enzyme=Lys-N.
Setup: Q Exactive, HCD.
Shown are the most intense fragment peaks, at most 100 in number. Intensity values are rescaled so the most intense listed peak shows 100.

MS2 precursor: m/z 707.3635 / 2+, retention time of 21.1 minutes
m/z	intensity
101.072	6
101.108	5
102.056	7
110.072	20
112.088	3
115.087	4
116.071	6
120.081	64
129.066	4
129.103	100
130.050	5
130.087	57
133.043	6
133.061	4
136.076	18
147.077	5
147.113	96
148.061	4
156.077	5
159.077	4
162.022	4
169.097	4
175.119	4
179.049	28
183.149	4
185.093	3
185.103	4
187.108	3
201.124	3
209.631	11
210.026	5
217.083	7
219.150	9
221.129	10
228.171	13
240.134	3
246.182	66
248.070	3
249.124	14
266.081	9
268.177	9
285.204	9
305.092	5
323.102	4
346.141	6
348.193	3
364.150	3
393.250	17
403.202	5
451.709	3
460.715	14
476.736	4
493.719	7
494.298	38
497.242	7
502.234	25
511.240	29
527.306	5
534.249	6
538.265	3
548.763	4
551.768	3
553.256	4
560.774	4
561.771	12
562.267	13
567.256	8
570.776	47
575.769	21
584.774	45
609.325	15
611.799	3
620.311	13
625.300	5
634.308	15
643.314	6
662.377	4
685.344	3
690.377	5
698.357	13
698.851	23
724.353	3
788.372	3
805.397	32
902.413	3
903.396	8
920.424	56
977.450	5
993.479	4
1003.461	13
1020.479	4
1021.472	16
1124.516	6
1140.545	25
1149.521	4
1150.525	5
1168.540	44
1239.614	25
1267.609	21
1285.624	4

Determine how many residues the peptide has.
Peptide length = 11 residues.

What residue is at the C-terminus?
Lysine [K].

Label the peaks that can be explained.
101.07 (imm Q), 101.11 (a1), 112.09 (imm R-NH3), 120.08 (imm F), 129.10 (y1-H2O), 130.09 (y1-NH3), 136.08 (imm Y), 147.11 (y1), 217.08 (internal-DT), 221.13 (internal-TF-CO), 228.17 (y2-H2O), 246.18 (y2), 249.12 (internal-TF), 268.18 (b2-NH3), 285.20 (b2), 346.14 (internal-DTF-H2O), 348.19 (internal-TFV), 364.15 (internal-DTF), 393.25 (y3), 403.20 (b6++), 451.71 (b7-H2O++), 460.72 (b7++), 494.30 (y4), 502.23 (b8-H2O++), 511.24 (b8++), 527.31 (b4), 575.77 (b9-H2O++), 584.77 (b9++), 609.33 (y5), 625.30 (b10-H2O++), 634.31 (b10++), 643.31 (y10++), 698.36 (parent-H2O++), 698.85 (parent-NH3++), 724.35 (y6), 788.37 (b6-NH3), 805.40 (b6), 902.41 (b7-H2O), 903.40 (b7-NH3), 920.42 (b7), 993.48 (a8), 1003.46 (b8-H2O), 1021.47 (b8), 1140.55 (a9), 1150.53 (b9-H2O), 1168.54 (b9), 1239.61 (a10), 1267.61 (b10), 1285.62 (y10)

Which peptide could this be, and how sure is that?
KRQNYDDTFVK
Probability: 99%

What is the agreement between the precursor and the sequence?
The theoretical value, m/z 707.3597, yields a relative error of +5.4 ppm.

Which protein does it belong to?
EF-hand domain-containing protein (BOX15_Mlig027993g1, A0A267H2Z4), residues 29 to 39.

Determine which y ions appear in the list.
y1, y2, y3, y4, y5, y6 and y10.